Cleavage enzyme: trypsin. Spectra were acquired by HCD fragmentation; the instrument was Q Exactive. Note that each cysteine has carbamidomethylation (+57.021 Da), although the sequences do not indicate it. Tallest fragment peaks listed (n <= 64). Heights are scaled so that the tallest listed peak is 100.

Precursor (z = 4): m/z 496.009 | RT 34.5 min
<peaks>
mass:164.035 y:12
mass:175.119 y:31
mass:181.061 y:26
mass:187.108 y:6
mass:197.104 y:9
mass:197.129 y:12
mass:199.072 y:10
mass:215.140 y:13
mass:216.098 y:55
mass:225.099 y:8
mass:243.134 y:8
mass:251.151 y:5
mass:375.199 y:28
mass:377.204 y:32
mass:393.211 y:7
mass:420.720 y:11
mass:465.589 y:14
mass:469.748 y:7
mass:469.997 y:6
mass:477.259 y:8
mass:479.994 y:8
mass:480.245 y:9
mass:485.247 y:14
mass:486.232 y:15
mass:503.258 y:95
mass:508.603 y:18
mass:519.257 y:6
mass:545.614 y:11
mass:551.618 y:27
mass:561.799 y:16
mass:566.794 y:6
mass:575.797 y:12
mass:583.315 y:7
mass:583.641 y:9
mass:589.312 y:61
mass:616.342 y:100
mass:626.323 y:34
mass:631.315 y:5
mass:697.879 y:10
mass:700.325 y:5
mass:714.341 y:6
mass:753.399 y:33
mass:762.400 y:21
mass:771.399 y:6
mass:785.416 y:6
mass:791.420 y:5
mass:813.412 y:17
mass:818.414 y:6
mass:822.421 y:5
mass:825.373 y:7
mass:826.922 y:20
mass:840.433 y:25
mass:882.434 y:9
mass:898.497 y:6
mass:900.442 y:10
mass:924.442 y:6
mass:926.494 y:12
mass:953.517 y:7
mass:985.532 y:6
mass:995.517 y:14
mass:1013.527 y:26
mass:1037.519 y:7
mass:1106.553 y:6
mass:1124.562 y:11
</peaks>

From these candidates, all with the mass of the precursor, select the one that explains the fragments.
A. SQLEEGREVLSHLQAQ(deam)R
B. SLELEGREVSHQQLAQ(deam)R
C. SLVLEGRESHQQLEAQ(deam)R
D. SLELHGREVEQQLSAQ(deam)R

Answer: A, SQLEEGREVLSHLQAQ(deam)R.

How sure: 0.95
Assignments: y1 (175.119), int. SH-CO (197.104), b2-NH3 (199.072), int. LE-CO (215.140), b2 (216.098), int. SH (225.099), int. LE (243.134), int. HL (251.151), y3 (375.199), y6^2 (377.204), y7^2 (420.720), y12^3 (465.589), y8^2 (477.259), y4-H2O (485.247), y4-NH3 (486.232), y4 (503.258), y13^3 (508.603), y14^3 (551.618), y15^3 (589.312), y5 (616.342), y12^2 (697.879), y6 (753.399), y13^2 (762.400), y14-NH3^2 (818.414), y7-H2O (822.421), y14^2 (826.922), y7 (840.433), y8 (953.517), b10-NH3 (1124.562)